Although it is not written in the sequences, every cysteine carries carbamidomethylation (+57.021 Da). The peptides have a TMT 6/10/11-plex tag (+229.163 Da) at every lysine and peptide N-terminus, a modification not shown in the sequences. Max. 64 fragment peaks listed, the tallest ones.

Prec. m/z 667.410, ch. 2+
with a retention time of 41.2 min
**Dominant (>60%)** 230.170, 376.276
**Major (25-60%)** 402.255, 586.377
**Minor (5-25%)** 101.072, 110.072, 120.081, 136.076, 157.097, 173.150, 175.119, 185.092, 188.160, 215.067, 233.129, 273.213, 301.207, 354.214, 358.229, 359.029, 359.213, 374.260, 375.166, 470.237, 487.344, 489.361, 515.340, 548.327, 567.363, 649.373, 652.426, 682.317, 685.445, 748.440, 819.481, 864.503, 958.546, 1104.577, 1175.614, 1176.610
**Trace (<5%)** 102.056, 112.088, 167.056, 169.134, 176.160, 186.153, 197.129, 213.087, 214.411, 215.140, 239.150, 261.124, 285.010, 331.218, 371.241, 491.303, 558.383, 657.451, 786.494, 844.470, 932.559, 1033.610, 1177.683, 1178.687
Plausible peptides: {"ATIAVTGDK": "99%"}
Molecular formula: C53[13C]8H106N12[15N]2O18 | Calculated monoisotopic mass: 1332.8019 Da | Share of listed intensity explained: 58% | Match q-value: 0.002 | Observed mass: 1332.805 Da | Specificity: one end was not made by the enzyme | Order taken from the database: none
Ion assignments: int(TI-H2O) = 197.129; int(TI) = 215.140; cleaved tag = 230.170; a1 = 273.213; b1 = 301.207; a2 = 374.260; y1 = 376.276; b2 = 402.255; a3 = 487.344; y2 = 491.303; b3 = 515.340; y3 = 548.327; a4 = 558.383; b4 = 586.377; y4 = 649.373; a5 = 657.451; b5 = 685.445; y5 = 748.440; b6 = 786.494; y6 = 819.481; y7 = 932.559; b8 = 958.546; y8 = 1033.610

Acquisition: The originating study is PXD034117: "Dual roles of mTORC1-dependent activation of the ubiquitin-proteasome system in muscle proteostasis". Organism: Mus musculus. Experimental condition: material: skeletal muscle. Proteolysis was carried out with trypsin. Instrument | Q Exactive HF.